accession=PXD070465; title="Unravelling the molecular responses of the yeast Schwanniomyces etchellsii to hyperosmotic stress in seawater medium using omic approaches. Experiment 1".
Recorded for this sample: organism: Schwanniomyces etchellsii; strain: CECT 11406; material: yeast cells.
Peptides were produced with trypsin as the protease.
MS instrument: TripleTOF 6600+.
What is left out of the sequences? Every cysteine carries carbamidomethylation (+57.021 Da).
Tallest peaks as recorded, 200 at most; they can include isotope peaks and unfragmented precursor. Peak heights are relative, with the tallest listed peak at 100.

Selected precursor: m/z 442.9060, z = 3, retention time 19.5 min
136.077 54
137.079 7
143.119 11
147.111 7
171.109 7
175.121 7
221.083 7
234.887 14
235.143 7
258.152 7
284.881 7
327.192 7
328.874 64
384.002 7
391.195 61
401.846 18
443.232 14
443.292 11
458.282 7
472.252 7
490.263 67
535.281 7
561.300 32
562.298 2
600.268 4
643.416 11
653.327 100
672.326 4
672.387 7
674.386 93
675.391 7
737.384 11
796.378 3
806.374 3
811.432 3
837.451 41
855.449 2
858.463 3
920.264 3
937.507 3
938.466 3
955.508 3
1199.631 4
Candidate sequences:
* KFLDGIYVSER	99%
PTMs: none
Calculated mass: 1325.6980 Da
Precursor mass error: -1.3 ppm
Bonds covered: 6 of 10
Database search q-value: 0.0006
Measured neutral mass: 1325.696 Da
Order not shown by the fragments: K1-L3, D4-G5, S9-E10
What each peak is:
imm Y: 136.08
imm Y M+1: 137.08
y1: 175.12
y3: 391.20
y4-H2O: 472.25
y4: 490.26
b5: 561.30
b5 M+1: 562.30
y5: 653.33
b6: 674.39
b6 M+1: 675.39
b7: 837.45
y8: 938.47